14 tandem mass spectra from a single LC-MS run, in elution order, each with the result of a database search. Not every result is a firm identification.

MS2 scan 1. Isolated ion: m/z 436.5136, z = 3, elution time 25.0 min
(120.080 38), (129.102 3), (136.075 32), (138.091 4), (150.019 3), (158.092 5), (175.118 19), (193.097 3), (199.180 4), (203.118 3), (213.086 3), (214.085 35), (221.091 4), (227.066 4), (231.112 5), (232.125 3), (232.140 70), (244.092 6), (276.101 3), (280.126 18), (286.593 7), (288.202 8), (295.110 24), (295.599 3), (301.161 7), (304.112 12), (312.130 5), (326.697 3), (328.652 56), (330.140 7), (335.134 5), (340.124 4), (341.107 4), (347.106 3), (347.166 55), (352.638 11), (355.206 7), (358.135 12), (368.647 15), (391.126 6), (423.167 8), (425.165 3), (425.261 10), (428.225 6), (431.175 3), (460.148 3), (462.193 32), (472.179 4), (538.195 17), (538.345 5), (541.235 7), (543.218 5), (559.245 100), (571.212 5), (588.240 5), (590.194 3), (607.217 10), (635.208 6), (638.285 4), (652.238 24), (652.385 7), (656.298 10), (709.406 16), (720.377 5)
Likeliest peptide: FM[Oxidation]QDNPPDN[Deamidated]GR 0.99
Explained intensity: 67%
What each peak is: 120.080 is imm. F, 158.092 is y1-NH3, 175.118 is y1, 213.086 is internal-PD, 231.112 is b2-CH4SO, 232.140 is y2, 244.092 is internal-QD, 276.101 is internal-M[Oxidation]Q, 280.126 is y5²⁺, 295.110 is b2, 328.652 is y6²⁺, 330.140 is y3-NH3, 347.166 is y3, 358.135 is internal-QDN, 391.126 is internal-M[Oxidation]QD, 423.167 is b3, 425.165 is internal-PPDN[Deamidated], 462.193 is y4, 538.195 is b4, 541.235 is y5-H2O, 559.245 is y5, 588.240 is b5-CH4SO, 635.208 is b5-NH3, 638.285 is y6-H2O, 652.238 is b5, 656.298 is y6

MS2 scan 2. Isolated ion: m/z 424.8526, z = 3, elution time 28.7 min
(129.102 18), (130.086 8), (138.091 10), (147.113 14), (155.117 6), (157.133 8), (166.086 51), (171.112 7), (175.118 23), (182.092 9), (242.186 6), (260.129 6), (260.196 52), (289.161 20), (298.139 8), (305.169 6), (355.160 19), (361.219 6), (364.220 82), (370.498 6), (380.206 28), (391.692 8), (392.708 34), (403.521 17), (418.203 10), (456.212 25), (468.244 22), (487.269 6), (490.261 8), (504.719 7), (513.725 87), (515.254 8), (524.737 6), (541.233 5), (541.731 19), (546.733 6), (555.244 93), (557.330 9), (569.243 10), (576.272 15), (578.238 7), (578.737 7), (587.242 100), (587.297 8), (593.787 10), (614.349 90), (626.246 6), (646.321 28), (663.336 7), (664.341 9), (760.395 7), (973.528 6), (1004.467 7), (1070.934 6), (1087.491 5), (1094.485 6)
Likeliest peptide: VM[Oxidation]DELAGTENR, carrying a sodium ion in place of a proton (+21.982 Da) at an undetermined site 0.90
What each peak is: 175.118 is y1, 260.129 is y4²⁺, 289.161 is y2, 298.139 is b3-CH4SO, 403.521 is precursor-CH4SO³⁺, 418.203 is y3, 456.212 is y8²⁺, 504.719 is y9-H2O²⁺, 513.725 is y9²⁺, 555.244 is y10-CH4SO²⁺, 576.272 is y5, 578.238 is y10-H2O²⁺, 578.737 is y10-H2O²⁺ M+1, 587.242 is y10²⁺, 626.246 is b5, 760.395 is y7

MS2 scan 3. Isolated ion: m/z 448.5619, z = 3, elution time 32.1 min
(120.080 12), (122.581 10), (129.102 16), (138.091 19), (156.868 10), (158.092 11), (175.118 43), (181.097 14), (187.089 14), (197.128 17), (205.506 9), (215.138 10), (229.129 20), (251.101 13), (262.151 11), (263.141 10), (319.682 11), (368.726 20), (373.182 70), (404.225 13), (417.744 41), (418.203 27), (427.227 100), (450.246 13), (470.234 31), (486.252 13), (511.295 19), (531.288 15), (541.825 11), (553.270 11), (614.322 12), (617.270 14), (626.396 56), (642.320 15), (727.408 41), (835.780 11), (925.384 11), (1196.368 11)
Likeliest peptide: TRDPM[Oxidation]LT[Dehydrated]LQDR 0.90
Explained intensity: 48%
What each peak is: 158.092 is y1-NH3, 175.118 is y1, 373.182 is b3, 418.203 is y3, 427.227 is precursor-CH4SO³⁺, 470.234 is b4, 486.252 is y8²⁺, 531.288 is y4, 553.270 is b5-CH4SO, 614.322 is y5, 617.270 is b5, 727.408 is y6

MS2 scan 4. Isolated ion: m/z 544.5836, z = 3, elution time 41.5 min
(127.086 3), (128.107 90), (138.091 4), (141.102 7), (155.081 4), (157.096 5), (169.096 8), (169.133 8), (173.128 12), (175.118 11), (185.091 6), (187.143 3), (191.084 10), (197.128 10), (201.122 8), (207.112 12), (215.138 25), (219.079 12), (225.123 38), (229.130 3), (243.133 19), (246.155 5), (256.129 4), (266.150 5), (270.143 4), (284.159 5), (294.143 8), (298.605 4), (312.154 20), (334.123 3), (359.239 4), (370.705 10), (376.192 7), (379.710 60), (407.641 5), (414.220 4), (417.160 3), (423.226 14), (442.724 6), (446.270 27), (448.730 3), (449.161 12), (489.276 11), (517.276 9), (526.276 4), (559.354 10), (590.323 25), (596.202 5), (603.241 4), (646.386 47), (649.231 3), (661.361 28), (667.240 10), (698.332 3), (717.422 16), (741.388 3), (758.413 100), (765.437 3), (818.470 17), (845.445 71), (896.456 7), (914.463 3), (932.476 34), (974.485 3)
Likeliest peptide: MATEM[Dioxidation]AM[Oxidation]TASISIAR 0.65; alternatively M[Dioxidation]ATEMAM[Oxidation]TASISIAR 0.20
The doubt is over which residue is modified.
What each peak is (first sequence): 175.118 is y1, 229.130 is y2-NH3, 246.155 is y2, 359.239 is y3, 446.270 is y4, 559.354 is y5, 596.202 is b5, 646.386 is y6, 649.231 is b6-H2O, 667.240 is b6, 717.422 is y7, 818.470 is y8

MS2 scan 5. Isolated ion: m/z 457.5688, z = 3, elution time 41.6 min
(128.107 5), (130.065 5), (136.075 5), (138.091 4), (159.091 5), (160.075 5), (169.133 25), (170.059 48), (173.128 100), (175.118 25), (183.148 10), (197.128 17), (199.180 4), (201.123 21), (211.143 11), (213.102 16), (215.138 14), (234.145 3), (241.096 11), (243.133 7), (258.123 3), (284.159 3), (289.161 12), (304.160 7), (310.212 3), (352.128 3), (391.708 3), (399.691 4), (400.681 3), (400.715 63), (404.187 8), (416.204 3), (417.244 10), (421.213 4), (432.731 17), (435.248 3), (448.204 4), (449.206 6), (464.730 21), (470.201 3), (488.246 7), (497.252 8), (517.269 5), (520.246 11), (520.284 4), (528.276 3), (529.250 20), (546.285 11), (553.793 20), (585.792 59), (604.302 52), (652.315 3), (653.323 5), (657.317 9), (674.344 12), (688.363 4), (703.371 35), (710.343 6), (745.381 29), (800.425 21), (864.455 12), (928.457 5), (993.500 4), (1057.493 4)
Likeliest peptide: no peptide assigned

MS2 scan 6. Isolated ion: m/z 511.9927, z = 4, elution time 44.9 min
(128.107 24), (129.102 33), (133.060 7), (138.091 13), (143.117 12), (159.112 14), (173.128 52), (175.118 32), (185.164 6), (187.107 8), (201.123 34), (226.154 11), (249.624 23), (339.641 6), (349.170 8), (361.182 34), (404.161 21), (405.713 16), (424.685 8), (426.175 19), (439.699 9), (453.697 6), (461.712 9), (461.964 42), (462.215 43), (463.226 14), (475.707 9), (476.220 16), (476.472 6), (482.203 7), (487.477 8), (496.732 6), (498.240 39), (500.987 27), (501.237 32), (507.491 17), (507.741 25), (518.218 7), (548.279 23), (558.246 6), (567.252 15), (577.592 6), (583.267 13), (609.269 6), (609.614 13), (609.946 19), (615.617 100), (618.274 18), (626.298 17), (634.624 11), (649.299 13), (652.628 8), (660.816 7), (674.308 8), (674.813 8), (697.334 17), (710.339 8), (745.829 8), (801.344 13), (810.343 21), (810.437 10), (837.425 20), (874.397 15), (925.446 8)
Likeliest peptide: VTPKEEEVGLDLAQHGER with a calcium ion in place of two protons (+37.947 Da) (unlocalised) 0.90
What each peak is: 173.128 is a2, 175.118 is y1, 201.123 is b2, 226.154 is internal-PK, 249.624 is y4²⁺, 349.170 is y6²⁺, 361.182 is y3, 405.713 is y7²⁺, 426.175 is b7²⁺, 461.964 is y16⁴⁺, 462.215 is y16⁴⁺ M+1, 463.226 is y8²⁺, 475.707 is b8²⁺, 498.240 is y4, 507.491 is precursor-H2O⁴⁺, 507.741 is precursor-NH3⁴⁺, 548.279 is y10²⁺, 583.267 is y15³⁺, 609.269 is y5-NH3, 615.617 is y16³⁺, 618.274 is b11²⁺, 626.298 is y5, 649.299 is y17³⁺, 674.813 is b12²⁺, 697.334 is y6, 710.339 is b13²⁺, 745.829 is y13²⁺, 801.344 is y14-H2O²⁺, 810.343 is y14²⁺, 874.397 is y15²⁺, 925.446 is y8

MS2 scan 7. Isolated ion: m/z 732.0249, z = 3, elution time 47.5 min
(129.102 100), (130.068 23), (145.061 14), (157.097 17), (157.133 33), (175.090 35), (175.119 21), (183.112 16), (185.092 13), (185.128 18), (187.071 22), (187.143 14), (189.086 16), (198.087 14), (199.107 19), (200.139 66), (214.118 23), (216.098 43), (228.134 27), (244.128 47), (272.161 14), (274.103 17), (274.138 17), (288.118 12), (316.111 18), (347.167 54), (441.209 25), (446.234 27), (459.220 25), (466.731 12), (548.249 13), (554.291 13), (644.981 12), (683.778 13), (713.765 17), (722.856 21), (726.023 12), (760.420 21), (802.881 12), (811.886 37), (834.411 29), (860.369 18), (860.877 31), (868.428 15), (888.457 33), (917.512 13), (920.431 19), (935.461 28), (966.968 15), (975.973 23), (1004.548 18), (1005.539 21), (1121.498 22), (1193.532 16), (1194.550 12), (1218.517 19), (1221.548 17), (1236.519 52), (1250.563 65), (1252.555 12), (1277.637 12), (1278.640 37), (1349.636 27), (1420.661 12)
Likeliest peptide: SGVNTLTTAVGEETGTNT[Dehydrated]GKM[Oxidation]K 0.20; alternatively SGVNTLTTAVGEETGT[Dehydrated]NTGKM[Oxidation]K 0.20; alternatively other 0.60
The doubt is over which residue is modified.
What each peak is (first sequence): 129.102 is y1-H2O, 145.061 is b2, 228.134 is internal-AVG, 244.128 is b3, 272.161 is internal-TAV, 274.138 is internal-TTA, 288.118 is internal-ETG, 316.111 is internal-GEE, 441.209 is b5-H2O, 459.220 is b5, 554.291 is b6-H2O, 726.023 is precursor-H2O³⁺, 802.881 is y16-H2O²⁺, 811.886 is y16²⁺, 834.411 is y8, 868.428 is y17²⁺, 935.461 is y9, 966.968 is y19-H2O²⁺, 975.973 is y19²⁺, 1193.532 is y11, 1250.563 is y12, 1349.636 is y13, 1420.661 is y14

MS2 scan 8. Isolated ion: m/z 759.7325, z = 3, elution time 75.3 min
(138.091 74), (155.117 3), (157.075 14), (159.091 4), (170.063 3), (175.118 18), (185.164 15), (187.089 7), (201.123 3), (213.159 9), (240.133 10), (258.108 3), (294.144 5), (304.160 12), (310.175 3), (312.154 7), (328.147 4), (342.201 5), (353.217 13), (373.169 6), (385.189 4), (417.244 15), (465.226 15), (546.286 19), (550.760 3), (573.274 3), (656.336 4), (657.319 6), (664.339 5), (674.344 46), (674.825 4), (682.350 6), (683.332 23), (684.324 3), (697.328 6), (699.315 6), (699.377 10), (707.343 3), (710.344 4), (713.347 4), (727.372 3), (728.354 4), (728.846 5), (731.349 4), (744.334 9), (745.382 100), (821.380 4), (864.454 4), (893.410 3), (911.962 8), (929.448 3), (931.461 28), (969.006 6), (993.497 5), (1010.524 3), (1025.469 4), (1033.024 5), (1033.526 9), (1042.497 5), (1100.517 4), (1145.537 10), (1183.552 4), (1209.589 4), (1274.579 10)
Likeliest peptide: unknown

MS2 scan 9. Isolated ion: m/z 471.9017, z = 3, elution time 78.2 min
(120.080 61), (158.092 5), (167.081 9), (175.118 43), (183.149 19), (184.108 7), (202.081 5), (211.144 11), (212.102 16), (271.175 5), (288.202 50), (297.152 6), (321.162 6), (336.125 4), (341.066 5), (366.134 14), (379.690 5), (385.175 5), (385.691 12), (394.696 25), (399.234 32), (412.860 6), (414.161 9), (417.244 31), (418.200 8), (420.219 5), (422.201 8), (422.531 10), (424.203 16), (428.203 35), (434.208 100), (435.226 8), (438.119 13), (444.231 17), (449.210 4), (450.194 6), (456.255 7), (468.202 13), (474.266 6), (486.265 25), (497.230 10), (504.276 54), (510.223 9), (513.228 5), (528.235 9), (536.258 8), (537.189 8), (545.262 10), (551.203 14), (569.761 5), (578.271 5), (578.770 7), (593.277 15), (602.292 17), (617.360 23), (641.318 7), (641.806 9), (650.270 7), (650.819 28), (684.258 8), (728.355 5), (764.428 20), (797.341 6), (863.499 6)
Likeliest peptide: not identified

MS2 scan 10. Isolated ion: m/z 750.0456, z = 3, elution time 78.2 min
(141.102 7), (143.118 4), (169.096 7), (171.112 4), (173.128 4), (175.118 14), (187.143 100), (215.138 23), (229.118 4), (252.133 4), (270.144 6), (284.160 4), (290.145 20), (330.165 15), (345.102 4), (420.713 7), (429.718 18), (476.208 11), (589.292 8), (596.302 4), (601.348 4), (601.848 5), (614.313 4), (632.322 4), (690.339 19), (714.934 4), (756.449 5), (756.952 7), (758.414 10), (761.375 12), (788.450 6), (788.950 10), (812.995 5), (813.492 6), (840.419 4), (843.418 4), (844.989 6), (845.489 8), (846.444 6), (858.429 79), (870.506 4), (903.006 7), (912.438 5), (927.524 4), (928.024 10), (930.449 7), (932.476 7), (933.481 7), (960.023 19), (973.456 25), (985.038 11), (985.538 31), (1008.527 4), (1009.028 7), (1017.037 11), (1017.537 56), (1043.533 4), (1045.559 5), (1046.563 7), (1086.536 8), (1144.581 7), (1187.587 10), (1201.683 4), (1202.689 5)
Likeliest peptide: LGSSSTVGATSITLDPATIADDR 0.99
Explained intensity: 40%
What each peak is: 143.118 is a2, 171.112 is b2, 175.118 is y1, 252.133 is internal-PAT-H2O, 270.144 is internal-PAT, 290.145 is y2, 330.165 is internal-TLD, 420.713 is y8-H2O²⁺, 429.718 is y8²⁺, 476.208 is y4, 589.292 is y5, 614.313 is b7-H2O, 632.322 is b7, 690.339 is y6, 761.375 is y7, 840.419 is y8-H2O, 843.418 is b10-H2O, 858.429 is y8, 930.449 is b11-H2O, 973.456 is y9, 1043.533 is b12-H2O, 1086.536 is y10, 1144.581 is b13-H2O, 1187.587 is y11

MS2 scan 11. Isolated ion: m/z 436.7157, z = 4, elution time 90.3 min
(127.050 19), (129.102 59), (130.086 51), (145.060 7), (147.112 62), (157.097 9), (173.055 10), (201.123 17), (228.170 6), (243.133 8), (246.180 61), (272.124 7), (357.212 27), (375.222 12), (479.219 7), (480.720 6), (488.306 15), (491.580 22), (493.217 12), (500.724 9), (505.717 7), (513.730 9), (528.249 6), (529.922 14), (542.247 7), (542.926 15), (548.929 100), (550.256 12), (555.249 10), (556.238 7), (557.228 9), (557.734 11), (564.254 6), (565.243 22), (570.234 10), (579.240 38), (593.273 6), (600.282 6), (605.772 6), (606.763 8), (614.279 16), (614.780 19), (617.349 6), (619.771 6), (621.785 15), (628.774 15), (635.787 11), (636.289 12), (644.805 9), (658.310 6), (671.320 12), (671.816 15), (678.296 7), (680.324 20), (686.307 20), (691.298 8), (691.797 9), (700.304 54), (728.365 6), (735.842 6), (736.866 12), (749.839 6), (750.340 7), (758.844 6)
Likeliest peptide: VGDLANTIFGTEIEVK with a calcium ion in place of two protons (+37.947 Da) (unlocalised) 0.90
What each peak is: 129.102 is a2, 130.086 is y1-NH3, 147.112 is y1, 157.097 is b2, 228.170 is y2-H2O, 246.180 is y2, 272.124 is b3, 357.212 is y3-H2O, 375.222 is y3, 480.720 is y8²⁺, 488.306 is y4, 636.289 is y11-NH3²⁺, 644.805 is y11²⁺, 671.320 is y12-H2O²⁺, 671.816 is y12-NH3²⁺, 680.324 is y12²⁺, 736.866 is y13²⁺

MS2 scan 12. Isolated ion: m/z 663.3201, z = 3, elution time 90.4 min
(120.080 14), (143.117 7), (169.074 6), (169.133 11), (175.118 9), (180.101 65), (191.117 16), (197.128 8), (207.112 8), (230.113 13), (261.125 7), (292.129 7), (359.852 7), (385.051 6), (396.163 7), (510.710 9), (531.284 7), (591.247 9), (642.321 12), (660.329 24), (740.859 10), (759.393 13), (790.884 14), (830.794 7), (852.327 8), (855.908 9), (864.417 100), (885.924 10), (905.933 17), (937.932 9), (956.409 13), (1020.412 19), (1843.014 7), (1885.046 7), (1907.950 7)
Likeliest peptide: none found

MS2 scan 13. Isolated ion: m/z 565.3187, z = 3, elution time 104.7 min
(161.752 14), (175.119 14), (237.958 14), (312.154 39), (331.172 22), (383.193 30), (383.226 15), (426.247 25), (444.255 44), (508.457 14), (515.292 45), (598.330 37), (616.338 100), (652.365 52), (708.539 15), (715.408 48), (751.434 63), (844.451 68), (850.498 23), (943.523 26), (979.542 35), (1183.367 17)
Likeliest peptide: LPDVAGVVVEVTALS[Dehydrated]SR 0.45; alternatively LPDVAGVVVEVTALSS[Dehydrated]R 0.45
The doubt is over which residue is modified.
What each peak is (first sequence): 175.119 is y1, 312.154 is internal-PDV, 331.172 is y3, 383.193 is internal-PDVA, 426.247 is y4-H2O, 444.255 is y4, 515.292 is y5, 598.330 is y6-H2O, 616.338 is y6, 652.365 is b7, 715.408 is y7, 751.434 is b8, 844.451 is y8, 850.498 is b9, 943.523 is y9, 979.542 is b10

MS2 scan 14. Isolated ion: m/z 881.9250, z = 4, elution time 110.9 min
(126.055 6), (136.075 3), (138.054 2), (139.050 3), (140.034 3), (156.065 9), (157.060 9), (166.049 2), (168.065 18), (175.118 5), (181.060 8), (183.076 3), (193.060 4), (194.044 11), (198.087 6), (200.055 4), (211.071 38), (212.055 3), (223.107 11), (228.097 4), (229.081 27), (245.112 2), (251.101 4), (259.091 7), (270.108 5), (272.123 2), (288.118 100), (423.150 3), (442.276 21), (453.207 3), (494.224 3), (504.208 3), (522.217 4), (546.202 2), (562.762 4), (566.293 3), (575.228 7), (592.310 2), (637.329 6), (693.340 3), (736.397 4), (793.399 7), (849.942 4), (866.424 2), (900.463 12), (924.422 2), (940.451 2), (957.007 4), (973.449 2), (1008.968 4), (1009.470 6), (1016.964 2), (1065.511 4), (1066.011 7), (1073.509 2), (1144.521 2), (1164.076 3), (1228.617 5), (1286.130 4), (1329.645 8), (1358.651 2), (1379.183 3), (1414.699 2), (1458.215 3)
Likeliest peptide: DSAFTPAHWWLYSHFVALPVGWGM[Dioxidation]VAIYDR 0.20; alternatively DSAFTPAHWWLYSHFVALPVGW[Dioxidation]GMVAIYDR 0.15; alternatively other 0.65
The doubt is over which residue is modified.
What each peak is (first sequence): 136.075 is imm. Y, 175.118 is y1, 453.207 is y3, 494.224 is a5, 504.208 is b5-H2O, 522.217 is b5, 562.762 is y9-H2O²⁺, 566.293 is y4, 637.329 is y5, 736.397 is y6, 973.449 is b16²⁺, 1008.968 is b17²⁺, 1009.470 is b17²⁺ M+1, 1065.511 is b18²⁺, 1066.011 is b18²⁺ M+1

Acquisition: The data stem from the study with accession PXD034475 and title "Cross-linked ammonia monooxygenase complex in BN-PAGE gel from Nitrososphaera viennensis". Source organism: Nitrososphaera viennensis EN76. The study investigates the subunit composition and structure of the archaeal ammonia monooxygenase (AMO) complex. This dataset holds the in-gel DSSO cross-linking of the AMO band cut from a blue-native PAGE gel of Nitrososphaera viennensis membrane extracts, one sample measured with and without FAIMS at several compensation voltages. Sample conditions: strain: EN76; material: membrane protein complex (ammonia monooxygenase band); treatment: DSSO cross-linking; medium: freshwater medium with ammonium chloride and pyruvate, continuous culture; extract: DDM membrane extract, BN-PAGE band 7. The digesting enzyme was trypsin. Recorded with HCD fragmentation (instrument: Q Exactive HF).